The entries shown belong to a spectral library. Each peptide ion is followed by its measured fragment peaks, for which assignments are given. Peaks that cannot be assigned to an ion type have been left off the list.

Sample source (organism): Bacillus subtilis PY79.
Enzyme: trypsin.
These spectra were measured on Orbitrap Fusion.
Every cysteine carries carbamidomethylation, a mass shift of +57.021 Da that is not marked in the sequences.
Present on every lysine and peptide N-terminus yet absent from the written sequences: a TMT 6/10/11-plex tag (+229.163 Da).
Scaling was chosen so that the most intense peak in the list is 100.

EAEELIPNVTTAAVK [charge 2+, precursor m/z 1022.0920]
212.104 11 int PN
230.171 39 tag ion
311.172 9 int PNV
331.219 8 a(1)
359.214 16 b(1)
376.277 32 y(1)
402.256 4 a(2)
412.221 4 int PNVT
430.252 10 b(2)
475.346 13 y(2)
531.300 8 a(3)
546.383 14 y(3)
559.295 24 b(3)
617.421 9 y(4)
660.343 21 a(4)
688.338 100 b(4)
718.469 7 y(5)
773.428 20 a(5)
801.422 77 b(5)
819.517 9 y(6)
886.511 7 a(6)
914.506 39 b(6)
918.585 3 y(7)
1111.669 3 y(9)-H2O
1129.681 33 y(9)
1242.762 3 y(10)
Reliability: 99%

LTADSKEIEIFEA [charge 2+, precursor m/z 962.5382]
120.081 10 immonium F
230.171 100 tag ion
315.261 23 a(1)
343.255 22 b(1)
444.304 15 b(2)
515.342 8 b(3)
537.833 8 b(6)^2
574.342 7 int SKE
602.355 51 b(7)^2
630.368 42 b(4)
658.898 26 b(8)^2
723.419 78 b(9)^2
779.961 13 b(10)^2
Reliability: 99%